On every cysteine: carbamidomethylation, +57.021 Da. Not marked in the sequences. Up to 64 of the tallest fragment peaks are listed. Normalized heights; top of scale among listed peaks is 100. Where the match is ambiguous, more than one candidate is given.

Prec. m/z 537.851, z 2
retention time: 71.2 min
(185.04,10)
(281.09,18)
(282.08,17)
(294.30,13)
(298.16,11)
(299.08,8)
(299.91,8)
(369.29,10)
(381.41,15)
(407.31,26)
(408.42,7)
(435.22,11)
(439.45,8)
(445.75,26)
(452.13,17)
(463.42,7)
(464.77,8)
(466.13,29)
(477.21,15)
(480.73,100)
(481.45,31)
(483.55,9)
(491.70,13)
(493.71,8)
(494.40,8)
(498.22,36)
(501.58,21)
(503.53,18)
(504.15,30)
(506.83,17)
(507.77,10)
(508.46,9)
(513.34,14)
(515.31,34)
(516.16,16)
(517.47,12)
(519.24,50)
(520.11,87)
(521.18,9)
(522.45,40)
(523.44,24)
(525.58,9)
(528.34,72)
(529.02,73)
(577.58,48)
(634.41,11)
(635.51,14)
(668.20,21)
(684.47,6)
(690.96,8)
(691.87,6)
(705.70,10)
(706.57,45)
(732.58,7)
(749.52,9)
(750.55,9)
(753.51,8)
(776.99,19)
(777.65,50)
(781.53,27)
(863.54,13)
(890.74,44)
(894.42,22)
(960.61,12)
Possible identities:
1. ALLAEGIILR[Label:13C(6)] (confidence 99%)
Modified residues: a heavy SILAC label on R10
Elemental formula: C43[13C]6H89N13O13
Monoisotopic mass: 1073.6904 Da
Bonds covered: 7 of 9
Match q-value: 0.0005
Protein match: Small ribosomal subunit protein mS23 (Mrps23, Q8VE22)
Location: 124-133
Species: Mus musculus
Annotated peaks: 529.02 = p-H2O++, 777.65 = y7, 577.58 = y5, 706.57 = y6, 890.74 = y8, 498.22 = b5, 781.53 = b8, 407.31 = y3, 894.42 = b9, 294.30 = y2, 298.16 = b3, 369.29 = b4, 185.04 = b2, 408.42 = y3 isotope

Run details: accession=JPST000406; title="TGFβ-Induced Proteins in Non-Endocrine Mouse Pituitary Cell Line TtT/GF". The sample was taken from Mus musculus. Conditions of this sample: strain: TtT/GF; material: cultured cells; silac mix: vehicle (light) and TGFβ (heavy); fraction: fraction 13. The peptides result from digestion with trypsin. The instrument in this experiment was LTQ Orbitrap. Fragment m/z values are accurate only to about 0.5.